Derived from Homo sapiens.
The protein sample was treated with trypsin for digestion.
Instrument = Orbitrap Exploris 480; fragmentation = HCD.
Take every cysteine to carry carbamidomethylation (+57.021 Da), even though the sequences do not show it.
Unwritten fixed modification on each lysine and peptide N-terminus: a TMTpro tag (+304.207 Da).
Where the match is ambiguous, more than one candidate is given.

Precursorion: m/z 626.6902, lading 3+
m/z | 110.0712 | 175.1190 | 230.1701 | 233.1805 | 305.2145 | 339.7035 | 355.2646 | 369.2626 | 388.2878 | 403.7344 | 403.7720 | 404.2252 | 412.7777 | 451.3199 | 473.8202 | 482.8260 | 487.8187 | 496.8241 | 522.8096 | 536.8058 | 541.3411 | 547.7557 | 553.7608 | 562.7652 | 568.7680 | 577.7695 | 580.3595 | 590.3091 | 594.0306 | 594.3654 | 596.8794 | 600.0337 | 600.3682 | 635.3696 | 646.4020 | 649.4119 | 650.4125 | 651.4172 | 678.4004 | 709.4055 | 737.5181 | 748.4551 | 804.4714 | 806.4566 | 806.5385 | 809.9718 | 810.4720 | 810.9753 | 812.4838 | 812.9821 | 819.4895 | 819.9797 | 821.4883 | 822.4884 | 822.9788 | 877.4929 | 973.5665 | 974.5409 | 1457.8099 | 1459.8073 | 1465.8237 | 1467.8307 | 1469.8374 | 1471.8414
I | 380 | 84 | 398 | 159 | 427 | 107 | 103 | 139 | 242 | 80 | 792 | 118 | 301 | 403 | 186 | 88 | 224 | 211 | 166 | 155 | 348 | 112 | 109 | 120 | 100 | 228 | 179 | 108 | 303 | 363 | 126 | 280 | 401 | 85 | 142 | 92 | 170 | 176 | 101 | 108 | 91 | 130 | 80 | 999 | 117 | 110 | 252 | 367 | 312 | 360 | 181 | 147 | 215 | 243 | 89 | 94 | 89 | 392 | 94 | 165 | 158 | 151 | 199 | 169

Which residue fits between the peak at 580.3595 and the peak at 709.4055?
The match is glutamate (E): gap 129.0460, residue mass 129.0426.

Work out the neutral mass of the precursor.
Result 1877.049 Da; calc: (m/z − 1.00728) × 3.

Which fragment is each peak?
y1: 451.3199
y2: 580.3595
y3: 709.4055
y4: 806.4566
y4^2+: 403.7344
y5: 877.4929
y6: 974.5409
b1: 737.5181
b1^2+: 369.2626
b4^2+: 536.8058
y7-NH3^2+: 562.7652
b2-H3PO4: 806.5385
b2-H3PO4^2+: 403.7720
b4-H3PO4^2+: 487.8187
a3: 973.5665
p-H3PO4^3+: 594.0306
whole tag: 305.2145
p-H3PO4^3+ 13C: 594.3654

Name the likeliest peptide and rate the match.
KS[Phospho]PAPEEK
Reliability: high

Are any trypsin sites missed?
The chain stayed uncut after K1, which makes 1.

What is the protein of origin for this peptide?
Serine/threonine-protein kinase MRCK gamma (CDC42BPG, Q6DT37), residues 1461 to 1468.

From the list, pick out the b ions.
b1 and b4.

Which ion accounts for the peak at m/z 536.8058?
The m/z 536.8058 peak is b4^2+, meaning the first 4 residues (KSPA), charge 2+.